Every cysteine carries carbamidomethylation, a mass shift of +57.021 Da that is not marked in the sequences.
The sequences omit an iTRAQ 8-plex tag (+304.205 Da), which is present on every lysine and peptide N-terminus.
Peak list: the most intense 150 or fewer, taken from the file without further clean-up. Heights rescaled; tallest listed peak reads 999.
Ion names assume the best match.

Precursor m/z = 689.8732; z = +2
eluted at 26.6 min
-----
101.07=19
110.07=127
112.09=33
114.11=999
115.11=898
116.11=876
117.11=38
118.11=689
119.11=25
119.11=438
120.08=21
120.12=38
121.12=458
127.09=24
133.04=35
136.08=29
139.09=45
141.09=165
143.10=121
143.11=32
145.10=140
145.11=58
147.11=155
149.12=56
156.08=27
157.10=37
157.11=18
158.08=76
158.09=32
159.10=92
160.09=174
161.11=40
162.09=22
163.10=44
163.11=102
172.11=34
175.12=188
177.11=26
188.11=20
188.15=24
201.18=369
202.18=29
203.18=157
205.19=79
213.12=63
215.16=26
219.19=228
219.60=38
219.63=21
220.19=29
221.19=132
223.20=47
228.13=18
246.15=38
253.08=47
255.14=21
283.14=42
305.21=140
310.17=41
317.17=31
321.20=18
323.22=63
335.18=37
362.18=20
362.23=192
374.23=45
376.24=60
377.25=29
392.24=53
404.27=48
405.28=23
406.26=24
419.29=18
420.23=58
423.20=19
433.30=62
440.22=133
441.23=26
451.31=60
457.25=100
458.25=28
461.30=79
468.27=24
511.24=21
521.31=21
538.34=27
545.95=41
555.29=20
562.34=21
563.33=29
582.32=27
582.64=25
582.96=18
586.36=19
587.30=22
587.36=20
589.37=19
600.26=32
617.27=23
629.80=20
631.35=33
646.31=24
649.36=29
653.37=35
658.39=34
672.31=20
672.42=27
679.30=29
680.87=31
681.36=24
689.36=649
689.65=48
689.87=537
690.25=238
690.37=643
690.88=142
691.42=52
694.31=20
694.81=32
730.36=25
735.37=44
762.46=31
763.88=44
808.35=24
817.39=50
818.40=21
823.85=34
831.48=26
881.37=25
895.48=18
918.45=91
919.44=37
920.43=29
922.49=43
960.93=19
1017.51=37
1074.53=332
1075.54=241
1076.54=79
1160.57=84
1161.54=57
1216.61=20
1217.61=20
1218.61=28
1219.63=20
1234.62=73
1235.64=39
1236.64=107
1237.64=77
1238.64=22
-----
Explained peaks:
  175.12 y1 +R
  457.25 y4 +PGQ
  617.27 y5 +C
  730.36 y6 +L
  817.39 y7 +S
  918.45 y8 +T
  1017.51 y9 +V
  362.23 b1 +G
  461.30 b2 +V
  562.34 b3 +T
  762.46 b5 +SL
  922.49 b6 +C
  157.11 y1-H2O
  158.09 y1-NH3
  440.22 y4-NH3
  600.26 y5-NH3
  433.30 a2
  680.87 parent-H2O++
  681.36 parent-NH3++
  689.87 parent++
  101.07 Q immonium
  112.09 R-NH3 immonium
  133.04 C(cam) immonium
  305.21 cleaved tag
  114.11 reporter
  115.11 reporter
  116.11 reporter
  117.11 reporter
  118.11 reporter
  119.11 reporter
  119.11 reporter
  120.12 reporter
  121.12 reporter
  441.23 y4-NH3 M+1
ID: GVTSLCPGQR
Confidence in the match: confident
Lower-ranked matches: none close
Modifications: only the fixed ones
Calculated mass: 1377.7341 Da
Explained intensity: 46%
Bonds covered: 7 of 9
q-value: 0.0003
From protein: Uncharacterized protein (C7M84_005621, A0A3R7PXK4)
Location: 97-106
Residues the ladder does not order: P7-Q9

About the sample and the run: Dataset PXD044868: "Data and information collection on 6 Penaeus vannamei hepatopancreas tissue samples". Biological source: Penaeus vannamei. Sample details: material: hepatopancreas; treatment: white spot syndrome virus infection; time: 12 h post infection. Enzyme used for proteolysis: trypsin. Analysis was carried out on Q Exactive HF.